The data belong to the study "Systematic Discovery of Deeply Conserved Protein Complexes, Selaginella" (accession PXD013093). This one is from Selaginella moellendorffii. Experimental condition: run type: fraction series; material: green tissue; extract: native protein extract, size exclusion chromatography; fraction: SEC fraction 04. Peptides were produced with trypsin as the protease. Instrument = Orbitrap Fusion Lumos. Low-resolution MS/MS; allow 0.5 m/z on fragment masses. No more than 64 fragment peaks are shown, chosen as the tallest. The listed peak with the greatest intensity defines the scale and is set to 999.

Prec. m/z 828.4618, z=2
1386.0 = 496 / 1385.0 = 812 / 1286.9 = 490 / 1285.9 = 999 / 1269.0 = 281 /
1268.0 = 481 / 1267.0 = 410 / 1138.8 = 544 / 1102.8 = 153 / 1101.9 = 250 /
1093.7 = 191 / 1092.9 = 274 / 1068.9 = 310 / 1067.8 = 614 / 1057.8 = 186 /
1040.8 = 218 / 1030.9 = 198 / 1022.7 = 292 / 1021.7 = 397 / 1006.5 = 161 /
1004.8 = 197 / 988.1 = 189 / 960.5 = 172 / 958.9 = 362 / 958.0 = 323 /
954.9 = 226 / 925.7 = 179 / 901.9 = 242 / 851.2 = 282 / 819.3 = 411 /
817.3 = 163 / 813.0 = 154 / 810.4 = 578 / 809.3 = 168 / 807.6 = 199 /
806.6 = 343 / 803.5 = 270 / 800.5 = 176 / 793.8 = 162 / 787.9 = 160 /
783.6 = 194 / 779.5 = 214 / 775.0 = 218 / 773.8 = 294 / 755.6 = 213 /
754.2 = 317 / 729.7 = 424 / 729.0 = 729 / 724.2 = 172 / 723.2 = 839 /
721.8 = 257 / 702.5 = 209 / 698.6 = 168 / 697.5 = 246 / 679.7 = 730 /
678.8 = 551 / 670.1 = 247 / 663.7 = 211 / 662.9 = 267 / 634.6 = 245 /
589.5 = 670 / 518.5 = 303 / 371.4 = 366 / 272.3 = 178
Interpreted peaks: 272.3 y2, 371.4 y3, 518.5 y4, 589.5 y5, 702.5 y6, 755.6 b8 or y7-H2O, 773.8 y7, 819.3 precursor-H2O^2, 1067.8 b11, 1068.9 b11 13C, 1101.9 y10, 1102.8 y10 13C, 1138.8 b12, 1285.9 b13, 1286.9 b13 13C, 1385.0 b14, 1386.0 b14 13C
Call: AGEVVVAEQAIAFVPR
Match probability: 99%
Modified residues: none | Calculated monoisotopic mass: 1654.9043 Da | Precursor error: +2.9 ppm | Share of listed intensity explained: 35% | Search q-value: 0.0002 | Stretches of unproven order: A1-V6, A7-Q9, P15-R16